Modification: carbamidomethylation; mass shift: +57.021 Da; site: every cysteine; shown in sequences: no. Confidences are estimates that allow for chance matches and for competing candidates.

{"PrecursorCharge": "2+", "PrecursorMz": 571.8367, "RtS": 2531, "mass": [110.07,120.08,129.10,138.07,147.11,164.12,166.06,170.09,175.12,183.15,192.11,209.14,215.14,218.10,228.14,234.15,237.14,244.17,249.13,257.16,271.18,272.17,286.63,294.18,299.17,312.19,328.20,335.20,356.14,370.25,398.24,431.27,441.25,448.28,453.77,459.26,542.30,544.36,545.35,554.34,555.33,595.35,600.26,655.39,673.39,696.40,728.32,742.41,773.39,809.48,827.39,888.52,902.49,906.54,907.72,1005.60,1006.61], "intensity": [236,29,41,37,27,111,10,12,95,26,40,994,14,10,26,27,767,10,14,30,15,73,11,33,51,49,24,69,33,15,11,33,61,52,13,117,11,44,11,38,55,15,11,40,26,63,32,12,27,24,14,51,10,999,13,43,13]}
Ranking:
* HVPLTFITSK [0.99]
Precursor error: +8.1 ppm
Intensity explained: 78%
Cleavages seen: 9 of 9
Taxon: Homo sapiens
Measured neutral mass: 1141.659 Da
Fragment matches:
y8	906.54
a2	209.14
b2	237.14
Imm-H	110.07
internal-PLTF	459.26
y3	335.20
y6	696.40
y4	448.28
y8-H2O	888.52
internal-PLT	312.19
y9	1005.60
y1-H2O	129.10
internal-PLT-H2O	294.18
Imm-F	120.08
y2	234.15
y1	147.11
internal-PLTFIT	673.39
y7	809.48
y5	595.35
internal-TF	249.13
internal-LT	215.14
y8++	453.77

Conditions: Sample: Homo sapiens. Fragmentation by HCD.